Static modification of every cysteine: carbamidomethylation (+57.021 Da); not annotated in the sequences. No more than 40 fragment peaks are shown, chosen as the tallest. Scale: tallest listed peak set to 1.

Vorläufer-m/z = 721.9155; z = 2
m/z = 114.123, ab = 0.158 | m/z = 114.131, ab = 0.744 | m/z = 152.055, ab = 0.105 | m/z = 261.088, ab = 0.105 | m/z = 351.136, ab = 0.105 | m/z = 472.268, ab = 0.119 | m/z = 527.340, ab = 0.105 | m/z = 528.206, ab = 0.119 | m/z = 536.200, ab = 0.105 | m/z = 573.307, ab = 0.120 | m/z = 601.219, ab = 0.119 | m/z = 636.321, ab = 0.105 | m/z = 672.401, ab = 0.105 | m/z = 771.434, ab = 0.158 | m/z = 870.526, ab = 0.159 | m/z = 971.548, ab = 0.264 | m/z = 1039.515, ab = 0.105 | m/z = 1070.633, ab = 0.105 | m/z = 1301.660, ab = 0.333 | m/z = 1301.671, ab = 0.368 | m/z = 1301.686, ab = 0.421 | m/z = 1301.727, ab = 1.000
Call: [Dimethyl]-LSGSVTVGETPVIR
Estimated probability: 0.40
Ions assigned: 472.27 = b5, 672.40 = b7, 771.43 = y7, 971.55 = y9, 1070.63 = y10, 1301.69 = y13

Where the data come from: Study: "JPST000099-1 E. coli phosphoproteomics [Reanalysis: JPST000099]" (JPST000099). The sample was obtained from Escherichia coli. Sample conditions: extract: phosphopeptide enrichment. The proteins had been digested by trypsin. Instrument used: TripleTOF 5600.